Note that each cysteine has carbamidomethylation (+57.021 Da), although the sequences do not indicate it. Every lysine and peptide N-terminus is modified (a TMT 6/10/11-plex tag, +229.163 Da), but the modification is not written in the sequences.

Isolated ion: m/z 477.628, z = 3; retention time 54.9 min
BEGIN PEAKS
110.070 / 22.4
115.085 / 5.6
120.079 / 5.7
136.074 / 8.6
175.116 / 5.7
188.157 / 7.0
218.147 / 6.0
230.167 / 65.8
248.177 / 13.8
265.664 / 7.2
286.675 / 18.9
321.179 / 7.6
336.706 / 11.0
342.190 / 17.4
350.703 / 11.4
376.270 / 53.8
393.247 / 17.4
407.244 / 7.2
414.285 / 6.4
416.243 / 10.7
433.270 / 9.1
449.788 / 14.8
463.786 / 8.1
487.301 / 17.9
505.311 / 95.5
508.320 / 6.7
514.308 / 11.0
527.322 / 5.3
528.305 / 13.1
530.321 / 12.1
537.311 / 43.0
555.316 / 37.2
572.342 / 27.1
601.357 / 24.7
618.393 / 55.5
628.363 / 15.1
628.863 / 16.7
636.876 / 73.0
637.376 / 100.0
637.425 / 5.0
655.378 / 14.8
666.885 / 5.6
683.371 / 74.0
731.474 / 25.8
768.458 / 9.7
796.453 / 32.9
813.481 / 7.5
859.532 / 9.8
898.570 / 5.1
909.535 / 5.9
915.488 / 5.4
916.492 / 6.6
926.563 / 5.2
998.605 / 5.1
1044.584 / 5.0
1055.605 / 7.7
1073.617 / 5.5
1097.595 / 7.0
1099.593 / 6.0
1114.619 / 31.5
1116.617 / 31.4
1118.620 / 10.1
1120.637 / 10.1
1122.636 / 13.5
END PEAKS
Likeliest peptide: WRQLIEK (very high)
Molecular formula: C61[13C]8H113N15[15N]2O15 | Monoisotopic mass: 1429.8811 Da | Intensity explained: 50% | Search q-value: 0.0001 | Source protein: Protein kinase C and casein kinase substrate in neurons protein 1 (Pacsin1, Q61644) | Protein's organism: Mus musculus | Observed mass: 1429.862 Da
Explained peaks:
230.167,intact tag
286.675,b2++
342.190,b3-NH3++
350.703,b3++
376.270,y1
407.244,b4++
416.243,b1
463.786,b5++
487.301,y2-H2O
505.311,y2
508.320,y6++
528.305,b6++
555.316,b2-NH3
572.342,b2
618.393,y3
683.371,b3-NH3
731.474,y4
796.453,b4-NH3
813.481,b4
859.532,y5
898.570,a5
909.535,b5-NH3
926.563,b5
998.605,y6-NH3
1055.605,b6

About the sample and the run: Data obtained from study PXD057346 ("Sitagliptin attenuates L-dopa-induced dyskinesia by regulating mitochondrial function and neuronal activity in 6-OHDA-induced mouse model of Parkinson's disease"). The sample was obtained from Mus musculus. Sample conditions: run type: fraction series; material: striatum; mixed conditions: vehicle + L-dopa and sitagliptin + L-dopa; fraction: fraction 01. Digestion was done with trypsin. Instrument: Orbitrap Exploris 240 (fragmentation by HCD).